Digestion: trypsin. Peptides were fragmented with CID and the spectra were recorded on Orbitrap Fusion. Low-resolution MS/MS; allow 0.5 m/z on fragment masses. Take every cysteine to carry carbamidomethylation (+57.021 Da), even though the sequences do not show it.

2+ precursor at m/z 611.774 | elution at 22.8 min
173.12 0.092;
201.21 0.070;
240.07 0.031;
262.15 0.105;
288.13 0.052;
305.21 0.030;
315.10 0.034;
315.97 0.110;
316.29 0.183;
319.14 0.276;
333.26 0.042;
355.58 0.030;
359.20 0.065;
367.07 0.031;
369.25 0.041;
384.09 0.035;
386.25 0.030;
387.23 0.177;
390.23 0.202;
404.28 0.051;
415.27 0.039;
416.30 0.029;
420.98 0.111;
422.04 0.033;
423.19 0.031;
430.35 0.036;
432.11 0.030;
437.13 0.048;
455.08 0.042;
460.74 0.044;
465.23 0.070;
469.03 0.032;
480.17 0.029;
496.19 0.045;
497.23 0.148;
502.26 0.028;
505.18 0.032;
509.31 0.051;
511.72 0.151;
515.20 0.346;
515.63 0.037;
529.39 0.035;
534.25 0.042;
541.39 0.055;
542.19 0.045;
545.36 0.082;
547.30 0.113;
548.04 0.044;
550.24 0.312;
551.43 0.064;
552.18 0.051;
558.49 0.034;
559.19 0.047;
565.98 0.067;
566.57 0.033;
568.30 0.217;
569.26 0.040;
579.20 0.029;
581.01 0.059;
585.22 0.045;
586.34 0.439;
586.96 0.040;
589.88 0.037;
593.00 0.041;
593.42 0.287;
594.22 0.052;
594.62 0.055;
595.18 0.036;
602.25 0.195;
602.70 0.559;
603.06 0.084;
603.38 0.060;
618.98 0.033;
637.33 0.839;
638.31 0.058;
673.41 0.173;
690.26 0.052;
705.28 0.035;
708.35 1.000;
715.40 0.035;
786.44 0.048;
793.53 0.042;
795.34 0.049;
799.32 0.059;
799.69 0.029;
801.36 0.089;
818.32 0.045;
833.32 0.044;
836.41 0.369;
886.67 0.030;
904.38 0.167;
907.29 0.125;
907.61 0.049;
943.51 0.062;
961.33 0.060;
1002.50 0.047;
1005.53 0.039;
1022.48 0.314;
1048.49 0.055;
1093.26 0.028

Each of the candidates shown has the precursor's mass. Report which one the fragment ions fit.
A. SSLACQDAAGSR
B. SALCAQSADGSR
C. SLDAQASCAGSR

C - SLDAQASCAGSR. b and y ion matches: 10 for A, 8 for B and 21 for C.

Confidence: 99%
Fragment assignments: 708.35 y7, 637.33 y6, 602.70 prec-H2O++, 586.34 b6, 836.41 y8, 515.20 b5, 1022.48 y10, 550.24 y5, 319.14 y3 or y6++, 568.30 b6-H2O or y11++, 390.23 y4, 316.29 b3, 387.23 b4, 673.41 b7, 904.38 b9, 511.72 y10++, 497.23 b5-H2O, 907.29 y9, 262.15 y2, 173.12 a2, 201.21 b2, 359.20 a4, 551.43 y5 isotope, 943.51 b10-H2O, 961.33 b10, 638.31 y6 isotope, 1048.49 b11, 288.13 a3, 833.32 b8, 369.25 b4-H2O